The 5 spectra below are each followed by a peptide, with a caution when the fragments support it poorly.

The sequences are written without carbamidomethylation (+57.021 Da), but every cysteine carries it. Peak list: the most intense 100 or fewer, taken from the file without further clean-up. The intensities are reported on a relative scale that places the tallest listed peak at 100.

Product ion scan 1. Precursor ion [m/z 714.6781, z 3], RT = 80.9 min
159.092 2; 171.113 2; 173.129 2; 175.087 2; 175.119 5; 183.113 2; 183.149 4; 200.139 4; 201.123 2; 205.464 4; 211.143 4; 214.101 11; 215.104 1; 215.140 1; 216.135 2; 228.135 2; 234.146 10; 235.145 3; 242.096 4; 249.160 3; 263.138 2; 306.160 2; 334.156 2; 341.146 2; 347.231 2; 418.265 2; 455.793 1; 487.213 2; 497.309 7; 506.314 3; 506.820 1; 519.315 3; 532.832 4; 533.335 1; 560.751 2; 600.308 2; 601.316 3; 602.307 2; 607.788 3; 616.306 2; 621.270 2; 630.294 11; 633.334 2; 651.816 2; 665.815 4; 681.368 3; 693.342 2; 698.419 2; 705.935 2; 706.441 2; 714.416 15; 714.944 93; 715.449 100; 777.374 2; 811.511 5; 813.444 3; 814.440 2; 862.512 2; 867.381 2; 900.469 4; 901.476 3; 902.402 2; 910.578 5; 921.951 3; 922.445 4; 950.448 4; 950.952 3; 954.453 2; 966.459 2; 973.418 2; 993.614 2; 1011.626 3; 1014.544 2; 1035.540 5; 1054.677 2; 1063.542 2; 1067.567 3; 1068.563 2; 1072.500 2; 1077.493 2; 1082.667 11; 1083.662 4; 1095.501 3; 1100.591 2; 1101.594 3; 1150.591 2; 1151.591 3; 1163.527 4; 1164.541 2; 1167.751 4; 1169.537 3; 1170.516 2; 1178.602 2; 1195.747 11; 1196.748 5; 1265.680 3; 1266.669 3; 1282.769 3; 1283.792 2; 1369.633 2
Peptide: QNGEEGYVPTSYIDVTLEK [very likely, 90%]
Cleavages seen: 4 of 18; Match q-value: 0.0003; Protein match: Formin-binding protein 1-like (FNBP1L, Q5T0N5); Position in protein: 582-600; Taxon: Homo sapiens
Matched peaks:
633.334,y11^2
921.951,y16^2
922.445,y16^2 13C
950.448,y17^2
950.952,y17^2 13C
1067.567,y9
1068.563,y9 13C
1150.591,y10-H2O
1151.591,y10-NH3
1265.680,y11

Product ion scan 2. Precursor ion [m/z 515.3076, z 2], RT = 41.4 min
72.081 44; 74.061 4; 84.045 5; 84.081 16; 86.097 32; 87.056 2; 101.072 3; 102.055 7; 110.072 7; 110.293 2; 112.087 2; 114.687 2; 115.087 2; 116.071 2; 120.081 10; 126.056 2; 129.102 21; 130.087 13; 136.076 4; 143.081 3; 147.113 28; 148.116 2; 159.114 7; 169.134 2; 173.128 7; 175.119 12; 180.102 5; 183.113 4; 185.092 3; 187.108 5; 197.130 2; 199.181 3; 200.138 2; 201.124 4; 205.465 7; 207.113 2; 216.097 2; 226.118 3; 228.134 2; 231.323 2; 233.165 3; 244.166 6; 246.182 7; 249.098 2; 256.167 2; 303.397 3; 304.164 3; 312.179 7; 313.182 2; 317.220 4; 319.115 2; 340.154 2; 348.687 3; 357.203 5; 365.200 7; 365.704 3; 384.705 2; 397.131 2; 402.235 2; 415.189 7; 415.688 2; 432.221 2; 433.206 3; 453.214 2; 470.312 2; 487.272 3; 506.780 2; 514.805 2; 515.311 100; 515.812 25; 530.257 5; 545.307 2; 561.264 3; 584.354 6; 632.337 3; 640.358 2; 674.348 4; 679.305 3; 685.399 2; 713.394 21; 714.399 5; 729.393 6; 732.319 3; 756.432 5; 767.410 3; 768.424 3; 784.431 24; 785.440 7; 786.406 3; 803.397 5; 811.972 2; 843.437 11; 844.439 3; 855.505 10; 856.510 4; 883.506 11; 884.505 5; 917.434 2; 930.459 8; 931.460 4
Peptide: RLTVNEAVK [likely, 65%] or something unlisted [long shot, 35%]
Matched peaks:
72.081,imm(V)
74.061,imm(T)
84.045,imm(E-H2O)
84.081,imm(K-NH3)
86.097,imm(L/I)
87.056,imm(N)
102.055,imm(E)
112.087,imm(R-NH3)
129.102,y1-H2O
130.087,y1-NH3
147.113,y1
148.116,y1 13C
173.128,internal TV-CO
183.113,internal TV-H2O
201.124,internal TV
246.182,y2
317.220,y3
348.687,b6-NH3^2
357.203,b6^2
470.312,b4
515.311,prec^2
515.812,prec^2 13C
584.354,b5
685.399,a6
713.394,b6
714.399,b6 13C
767.410,b7-NH3
784.431,b7
785.440,b7 13C
855.505,y8-H2O
856.510,y8-H2O 13C
883.506,b8
884.505,b8 13C

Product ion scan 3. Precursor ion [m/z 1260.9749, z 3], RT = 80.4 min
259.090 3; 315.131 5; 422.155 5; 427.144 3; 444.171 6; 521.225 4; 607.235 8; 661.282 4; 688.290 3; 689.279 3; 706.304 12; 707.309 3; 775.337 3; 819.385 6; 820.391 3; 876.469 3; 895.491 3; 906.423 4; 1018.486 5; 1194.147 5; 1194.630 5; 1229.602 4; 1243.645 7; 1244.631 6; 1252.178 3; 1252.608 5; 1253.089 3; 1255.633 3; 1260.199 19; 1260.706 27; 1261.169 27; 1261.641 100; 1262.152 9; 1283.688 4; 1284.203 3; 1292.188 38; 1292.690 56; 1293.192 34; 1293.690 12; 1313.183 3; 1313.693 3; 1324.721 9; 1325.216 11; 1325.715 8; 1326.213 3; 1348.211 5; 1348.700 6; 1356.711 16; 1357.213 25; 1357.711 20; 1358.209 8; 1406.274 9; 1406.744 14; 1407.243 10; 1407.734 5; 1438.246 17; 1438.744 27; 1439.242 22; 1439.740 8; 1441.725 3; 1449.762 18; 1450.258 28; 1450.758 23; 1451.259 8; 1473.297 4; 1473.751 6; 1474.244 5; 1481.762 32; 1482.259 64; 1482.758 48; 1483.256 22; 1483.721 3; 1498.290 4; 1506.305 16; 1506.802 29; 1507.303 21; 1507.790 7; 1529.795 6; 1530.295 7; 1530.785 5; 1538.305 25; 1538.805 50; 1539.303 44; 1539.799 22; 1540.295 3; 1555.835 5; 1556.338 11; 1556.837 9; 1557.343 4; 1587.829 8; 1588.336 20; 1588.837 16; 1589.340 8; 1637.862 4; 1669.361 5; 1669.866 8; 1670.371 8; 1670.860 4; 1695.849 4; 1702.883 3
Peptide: GQEEYVLSYEPVNQQEVNYTRPVIILGPM[+15.9949]KDR [very likely, 90%]
Cleavages seen: 10 of 31; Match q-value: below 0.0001; Protein match: Disks large homolog 1 (DLG1, Q12959); Position in protein: 695-726; Taxon: Homo sapiens
Matched peaks:
259.090,internal EE
315.131,b3
422.155,internal EEY
427.144,b4-NH3
444.171,b4
521.225,internal EEYV
607.235,b5
688.290,b6-H2O
689.279,b6-NH3
706.304,b6
707.309,b6 13C
819.385,b7
820.391,b7 13C
906.423,b8
1194.147,y20^2
1243.645,y21^2
1283.688,y22-NH3^2
1292.188,y22^2
1292.690,y22^2 13C
1293.192,y22^2 13C2
1293.690,y22^2 13C3
1348.211,y23-NH3^2
1356.711,y23^2
1357.213,y23^2 13C
1357.711,y23^2 13C2
1358.209,y23^2 13C3
1438.246,y24^2
1438.744,y24^2 13C
1439.242,y24^2 13C2
1439.740,y24^2 13C3
1449.762,y25-CH4SO^2
1450.258,y25-CH4SO^2 13C
1450.758,y25-CH4SO^2 13C2
1451.259,y25-CH4SO^2 13C3
1481.762,y25^2
1482.259,y25^2 13C
1482.758,y25^2 13C2
1483.256,y25^2 13C3
1506.305,y26-CH4SO^2
1506.802,y26-CH4SO^2 13C
1507.303,y26-CH4SO^2 13C2
1529.795,y26-NH3^2
1530.295,y26-NH3^2 13C
1530.785,y26-NH3^2 13C2
1538.305,y26^2
1538.805,y26^2 13C
1539.303,y26^2 13C2
1539.799,y26^2 13C3
1555.835,y27-CH4SO^2
1556.338,y27-CH4SO^2 13C
1556.837,y27-CH4SO^2 13C2
1557.343,y27-CH4SO^2 13C3
1587.829,y27^2
1588.336,y27^2 13C
1588.837,y27^2 13C2
1589.340,y27^2 13C3
1669.361,y28^2
1669.866,y28^2 13C
1670.371,y28^2 13C2
1670.860,y28^2 13C3

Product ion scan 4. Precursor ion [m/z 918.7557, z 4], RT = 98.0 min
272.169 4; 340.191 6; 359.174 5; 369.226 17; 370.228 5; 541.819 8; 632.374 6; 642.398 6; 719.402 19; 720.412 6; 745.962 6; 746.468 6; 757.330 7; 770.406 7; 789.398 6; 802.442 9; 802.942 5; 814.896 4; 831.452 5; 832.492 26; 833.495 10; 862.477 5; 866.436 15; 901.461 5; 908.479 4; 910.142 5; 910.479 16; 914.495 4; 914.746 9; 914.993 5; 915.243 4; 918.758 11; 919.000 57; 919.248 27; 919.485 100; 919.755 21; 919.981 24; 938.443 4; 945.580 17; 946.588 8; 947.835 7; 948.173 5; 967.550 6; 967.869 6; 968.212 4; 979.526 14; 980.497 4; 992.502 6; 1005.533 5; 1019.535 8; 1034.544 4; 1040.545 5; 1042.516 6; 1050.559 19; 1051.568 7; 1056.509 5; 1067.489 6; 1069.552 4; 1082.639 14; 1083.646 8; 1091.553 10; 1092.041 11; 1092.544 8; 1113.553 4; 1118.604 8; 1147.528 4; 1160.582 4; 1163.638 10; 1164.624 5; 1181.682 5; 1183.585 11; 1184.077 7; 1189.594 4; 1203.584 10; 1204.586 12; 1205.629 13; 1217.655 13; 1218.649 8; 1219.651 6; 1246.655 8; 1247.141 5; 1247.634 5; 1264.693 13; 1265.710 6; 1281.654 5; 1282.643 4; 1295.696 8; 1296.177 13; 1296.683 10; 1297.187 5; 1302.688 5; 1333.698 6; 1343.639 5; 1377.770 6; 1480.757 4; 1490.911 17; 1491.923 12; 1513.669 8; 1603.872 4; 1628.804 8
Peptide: NSATEAAKPAKPDEKGEMQVVPVLVHLLSAISSVR [very likely, 90%]
Cleavages seen: 10 of 34; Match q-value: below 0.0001; Protein match: Exosome RNA helicase MTR4 (MTREX, P42285); Position in protein: 709-743; Taxon: Homo sapiens
Matched peaks:
272.169,y5-H2O^2
359.174,internal MQV
541.819,y10^2
632.374,y6
719.402,y7
745.962,y14^2
746.468,y14^2 13C
789.398,b16-H2O^2
832.492,y8
833.495,y8 13C
914.495,prec-NH3^4
914.746,prec-NH3^4 13C
914.993,prec-NH3^4 13C2
915.243,prec-NH3^4 13C3
918.758,prec^4
945.580,y9
946.588,y9 13C
1069.552,b11
1082.639,y10
1083.646,y10 13C
1091.553,b21^2
1181.682,y11
1189.594,b23^2
1281.654,b13
1295.696,b25^2
1490.911,y14
1491.923,y14 13C
1603.872,b31-H2O^2

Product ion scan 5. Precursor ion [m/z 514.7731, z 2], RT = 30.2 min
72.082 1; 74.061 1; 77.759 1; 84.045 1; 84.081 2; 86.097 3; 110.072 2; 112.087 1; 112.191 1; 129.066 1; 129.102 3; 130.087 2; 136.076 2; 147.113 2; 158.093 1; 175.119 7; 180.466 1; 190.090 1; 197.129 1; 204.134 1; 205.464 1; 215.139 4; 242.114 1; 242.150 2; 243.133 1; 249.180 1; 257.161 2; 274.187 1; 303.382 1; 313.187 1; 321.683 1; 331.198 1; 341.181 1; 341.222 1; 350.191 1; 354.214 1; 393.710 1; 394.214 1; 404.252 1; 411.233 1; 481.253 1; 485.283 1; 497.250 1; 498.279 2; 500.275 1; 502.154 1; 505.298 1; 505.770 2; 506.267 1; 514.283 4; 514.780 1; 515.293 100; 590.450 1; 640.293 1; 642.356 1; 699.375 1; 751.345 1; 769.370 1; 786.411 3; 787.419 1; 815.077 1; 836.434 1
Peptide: EISGHTSGIK [very likely, 95%]
Cleavages seen: 6 of 9; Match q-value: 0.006; Protein match: Serine-threonine kinase receptor-associated protein (STRAP, Q9Y3F4); Position in protein: 138-147; Taxon: Homo sapiens
Matched peaks:
74.061,imm(T)
84.045,imm(E-H2O)
84.081,imm(K-NH3)
86.097,imm(L/I)
110.072,imm(H)
129.102,y1-H2O
130.087,y1-NH3
147.113,y1
215.139,a2
243.133,b2
321.683,y6^2
341.181,y7-H2O^2
350.191,y7^2
393.710,y8^2
394.214,y8^2 13C
404.252,y4
505.298,y5
505.770,prec-H2O^2
506.267,prec-H2O^2 13C
642.356,y6
699.375,y7
751.345,b8-H2O
769.370,y8-NH3
786.411,y8
787.419,y8 13C

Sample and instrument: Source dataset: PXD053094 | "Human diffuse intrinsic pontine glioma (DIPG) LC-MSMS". In terms of species, the sample is from Homo sapiens. Conditions of this sample: material: anti-Flag immunoprecipitate from whole-cell lysate; extract: Flag affinity pull-down, SDS-PAGE gel bands. Digestion was done with trypsin. Recorded with HCD fragmentation (instrument: Q Exactive HF).